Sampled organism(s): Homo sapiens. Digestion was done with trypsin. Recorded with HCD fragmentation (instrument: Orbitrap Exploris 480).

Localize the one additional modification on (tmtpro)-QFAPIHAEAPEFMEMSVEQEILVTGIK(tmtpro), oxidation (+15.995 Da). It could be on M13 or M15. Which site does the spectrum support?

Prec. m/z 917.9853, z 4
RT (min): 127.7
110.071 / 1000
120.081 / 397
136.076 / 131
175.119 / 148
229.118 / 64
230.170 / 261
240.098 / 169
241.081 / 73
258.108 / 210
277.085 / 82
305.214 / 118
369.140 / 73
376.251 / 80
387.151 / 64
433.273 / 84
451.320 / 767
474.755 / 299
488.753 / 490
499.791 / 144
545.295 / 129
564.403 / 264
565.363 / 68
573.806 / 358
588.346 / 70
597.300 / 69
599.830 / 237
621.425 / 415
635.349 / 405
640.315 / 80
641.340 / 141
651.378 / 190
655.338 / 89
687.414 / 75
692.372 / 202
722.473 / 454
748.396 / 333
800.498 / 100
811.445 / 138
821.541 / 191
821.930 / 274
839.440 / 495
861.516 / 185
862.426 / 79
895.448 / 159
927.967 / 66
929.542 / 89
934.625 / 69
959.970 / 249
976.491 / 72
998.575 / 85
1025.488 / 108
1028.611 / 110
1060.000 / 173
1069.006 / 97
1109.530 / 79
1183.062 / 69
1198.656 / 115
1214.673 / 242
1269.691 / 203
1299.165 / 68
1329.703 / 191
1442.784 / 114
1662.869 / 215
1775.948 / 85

M13, not M15, is consistent with b13++ at 895.448 and b14++ at 959.970. The position is M13, as in (tmtpro)-QFAPIHAEAPEFM(ox)EMSVEQEILVTGIK(tmtpro).

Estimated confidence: confident
Peak assignments: 451.320 is y1, 564.403 is y2, 621.425 is y3, 722.473 is y4, 821.541 is y5, 934.625 is y6, 433.273 is b1, 651.378 is b3, 861.516 is b5, 998.575 is b6, 499.791 is b6++, 1198.656 is b8, 599.830 is b8++, 1269.691 is b9, 635.349 is b9++, 748.396 is b11++, 821.930 is b12++, 895.448 is b13++, 959.970 is b14++, 1025.488 is b15++, 1069.006 is b16++, 1183.062 is b18++, 1060.000 is b16-H2O++, 1109.530 is b17-H2O++, 229.118 is int(VE), 240.098 is int(EQ-H2O), 258.108 is int(EQ), 277.085 is int(M(ox)E), 369.140 is int(EQE-H2O), 387.151 is int(EQE), 110.071 is H immonium, 120.081 is F immonium, 305.214 is intact tag
Probable second peptide in the scan: (tmtpro)-AVC(cam)GFHLGYLDGEVELVSGVVAR (3+), giving 175.119 is y1, 588.346 is y6, 687.414 is y7, 692.372 is b4, 800.498 is y8, 839.440 is b5, 929.542 is y9, 1028.611 is y10, 1214.673 is y12, 1329.703 is y13, 1442.784 is y14, 1662.869 is y16, 1775.948 is y17